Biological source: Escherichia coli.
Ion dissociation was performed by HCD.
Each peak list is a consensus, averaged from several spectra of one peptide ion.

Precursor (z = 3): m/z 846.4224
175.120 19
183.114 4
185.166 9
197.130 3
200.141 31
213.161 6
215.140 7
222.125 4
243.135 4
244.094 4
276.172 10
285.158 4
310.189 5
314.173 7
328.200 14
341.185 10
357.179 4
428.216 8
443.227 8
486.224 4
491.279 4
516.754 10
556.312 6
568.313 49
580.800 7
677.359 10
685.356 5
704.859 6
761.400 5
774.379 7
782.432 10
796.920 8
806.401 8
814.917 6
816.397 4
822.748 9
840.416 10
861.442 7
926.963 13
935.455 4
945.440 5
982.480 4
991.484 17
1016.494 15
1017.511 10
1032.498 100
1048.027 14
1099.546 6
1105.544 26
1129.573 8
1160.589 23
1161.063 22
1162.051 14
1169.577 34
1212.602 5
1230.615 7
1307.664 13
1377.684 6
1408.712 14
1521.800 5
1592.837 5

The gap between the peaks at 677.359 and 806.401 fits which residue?
gap=129.042; residue=glutamate (E); residue mass=129.043

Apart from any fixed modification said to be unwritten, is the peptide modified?
No modifications to list.

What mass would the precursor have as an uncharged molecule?
With 1.00728 as the proton mass, (m/z − 1.00728) × 3 = 2536.245 Da.

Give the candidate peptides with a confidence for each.
AKQDLEMEALTFKPEEWGMKR - 0.99

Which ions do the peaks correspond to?
y1+ 175.12
y4+ 491.28
y5+ 677.36
y6+ 806.40
y8+ 1032.50
y8++ 516.75
y9+ 1160.59
y9++ 580.80
y10+ 1307.66
y11+ 1408.71
y11++ 704.86
y12+ 1521.80
y12++ 761.40
y13+ 1592.84
y13++ 796.92
y14++ 861.44
y15++ 926.96
y16++ 991.48
y17++ 1048.03
y18++ 1105.54
y19++ 1169.58
y20+++ 822.75
b2+ 200.14
b3+ 328.20
b4+ 443.23
b5+ 556.31
b6+ 685.36
b7+ 816.40
b8+ 945.44
b10+ 1129.57
b11+ 1230.62
b12+ 1377.68
y16-H2O++ 982.48
y19-NH3++ 1161.06
b2-NH3+ 183.11
b3-H2O+ 310.19
b11-H2O+ 1212.60
int(LT-H2O) 197.13
int(LT) 215.14
int(LE) 243.14
int(QD) 244.09
int(FK) 276.17
int(EAL) 314.17
int(QDL) 357.18
int(QDLE) 486.22